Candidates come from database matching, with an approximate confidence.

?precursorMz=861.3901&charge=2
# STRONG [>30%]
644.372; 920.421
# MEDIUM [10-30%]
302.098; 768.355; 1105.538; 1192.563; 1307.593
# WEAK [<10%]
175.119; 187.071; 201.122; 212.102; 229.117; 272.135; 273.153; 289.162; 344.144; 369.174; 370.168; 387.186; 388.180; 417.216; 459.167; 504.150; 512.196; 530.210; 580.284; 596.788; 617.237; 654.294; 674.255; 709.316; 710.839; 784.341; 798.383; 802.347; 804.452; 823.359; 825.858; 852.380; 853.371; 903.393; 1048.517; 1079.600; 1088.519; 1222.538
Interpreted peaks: 175.119 is y1 +R, 289.162 is y2 +N, 417.216 is y3 +Q, 580.284 is y4 +Y, 709.316 is y5 +E, 823.359 is y6 +N, 920.421 is y7 +P, 1048.517 is y8 +K, 1105.538 is y9 +G, 1192.563 is y10 +S, 596.788 is y10++, 1307.593 is y11 +D, 654.294 is y11++, 710.839 is y12++ +L, 768.355 is y13++ +D, 825.858 is y14++ +D, 187.071 is b2 +AD, 302.098 is b3 +D, 530.210 is b5 +LD, 617.237 is b6 +S, 674.255 is b7 +G, 802.347 is b8 +K, 272.135 is y2-NH3, 903.393 is y7-NH3, 1088.519 is y9-NH3, 512.196 is b5-H2O, 784.341 is b8-H2O, 852.380 is p-H2O++, 201.122 is int(DL-CO), 212.102 is int(PN), 229.117 is int(DL), 273.153 is int(SGK), 344.144 is int(DDL), 388.180 is int(DSGK), 459.167 is int(DDLD)
Hits:
  ADDLDSGKPNEYQNR | firm
Formula: C70H108N22O29; Precursor error: +0.2 ppm; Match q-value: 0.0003; Measured neutral mass: 1720.766 Da; Stretches of unproven order: none

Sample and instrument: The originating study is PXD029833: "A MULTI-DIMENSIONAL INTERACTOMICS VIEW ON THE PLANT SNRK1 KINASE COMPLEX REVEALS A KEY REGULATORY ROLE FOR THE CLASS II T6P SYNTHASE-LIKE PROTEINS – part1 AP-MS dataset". This one is from Arabidopsis thaliana. Cleaved with trypsin.